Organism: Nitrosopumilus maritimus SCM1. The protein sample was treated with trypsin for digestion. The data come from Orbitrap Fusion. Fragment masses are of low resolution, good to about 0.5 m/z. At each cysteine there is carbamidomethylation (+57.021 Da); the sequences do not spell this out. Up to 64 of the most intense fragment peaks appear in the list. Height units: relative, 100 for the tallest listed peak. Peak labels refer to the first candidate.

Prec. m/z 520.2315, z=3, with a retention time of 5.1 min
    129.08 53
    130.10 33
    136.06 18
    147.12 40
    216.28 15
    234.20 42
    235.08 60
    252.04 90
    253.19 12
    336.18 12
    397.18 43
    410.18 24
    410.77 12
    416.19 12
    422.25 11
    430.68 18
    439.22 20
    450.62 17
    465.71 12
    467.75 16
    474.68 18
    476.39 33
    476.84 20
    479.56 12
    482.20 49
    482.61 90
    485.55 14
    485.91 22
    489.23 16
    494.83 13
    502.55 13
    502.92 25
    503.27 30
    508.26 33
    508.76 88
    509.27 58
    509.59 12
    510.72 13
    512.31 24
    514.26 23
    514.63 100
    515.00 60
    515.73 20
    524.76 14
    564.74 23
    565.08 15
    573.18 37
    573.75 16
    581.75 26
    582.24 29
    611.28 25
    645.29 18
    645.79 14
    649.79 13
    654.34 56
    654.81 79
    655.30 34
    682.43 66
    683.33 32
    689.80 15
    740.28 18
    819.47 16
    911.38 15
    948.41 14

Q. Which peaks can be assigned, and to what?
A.
147.12 → y1 +K
234.20 → y2 +S
397.18 → y3 +Y
512.31 → y4 +D
682.43 → y6 +GI
819.47 → y7 +H
410.18 → y7^2+
948.41 → y8 +E
474.68 → y8^2+
654.34 → y11^2+ +TEE
482.61 → y12^3+ +H
252.04 → b2 +NH
482.20 → b4 +TE
611.28 → b5 +E
740.28 → b6 +E
439.22 → b7^2+ +H
467.75 → b8^2+ +G
581.75 → b10^2+ +ID
129.08 → y1-H2O
336.18 → b3-NH3
514.63 → precursor-H2O^3+
136.06 → immonium Y
683.33 → y6 isotope

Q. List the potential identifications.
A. NHTEEEHGIDYSK
Estimated confidence: firm, 99%

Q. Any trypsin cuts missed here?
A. None were missed.